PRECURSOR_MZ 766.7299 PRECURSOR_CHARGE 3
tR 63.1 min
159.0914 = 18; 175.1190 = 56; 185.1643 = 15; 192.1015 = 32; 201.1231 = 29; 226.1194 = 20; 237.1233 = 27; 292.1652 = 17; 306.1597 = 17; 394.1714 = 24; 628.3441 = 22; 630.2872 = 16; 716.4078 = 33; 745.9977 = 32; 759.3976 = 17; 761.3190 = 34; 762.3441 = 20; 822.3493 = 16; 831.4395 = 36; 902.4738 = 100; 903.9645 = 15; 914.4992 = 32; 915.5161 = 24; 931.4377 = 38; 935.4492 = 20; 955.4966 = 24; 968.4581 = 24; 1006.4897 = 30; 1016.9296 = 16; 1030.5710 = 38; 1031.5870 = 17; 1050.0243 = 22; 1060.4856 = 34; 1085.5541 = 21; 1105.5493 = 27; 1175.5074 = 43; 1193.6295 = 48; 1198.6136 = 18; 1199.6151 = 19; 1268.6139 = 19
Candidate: KAYELQSDAVYKADLEWLR - 0.99
Modified residues: none | Molecular formula: C105H160N26O32 | Matched intensity: 45% | Backbone bonds with an ion: 11 of 18 | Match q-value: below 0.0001 | Protein: Nebulin (Neb, A0A571BF58) | Position in protein: 4826-4844 | Observed mass: 2297.168 Da
Ions assigned: 159.0914 [imm. W], 175.1190 [y1], 292.1652 [internal YK], 716.4078 [y5], 831.4395 [y6], 902.4738 [y7], 903.9645 [y15++], 935.4492 [b8], 1006.4897 [b9], 1030.5710 [y8], 1050.0243 [y17++], 1085.5541 [y18++], 1105.5493 [b10], 1193.6295 [y9], 1268.6139 [b11]

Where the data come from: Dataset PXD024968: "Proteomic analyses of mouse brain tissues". The material is from Mus musculus. The protease used was trypsin. Instrument used: Q Exactive HF. Fragmentation used: HCD.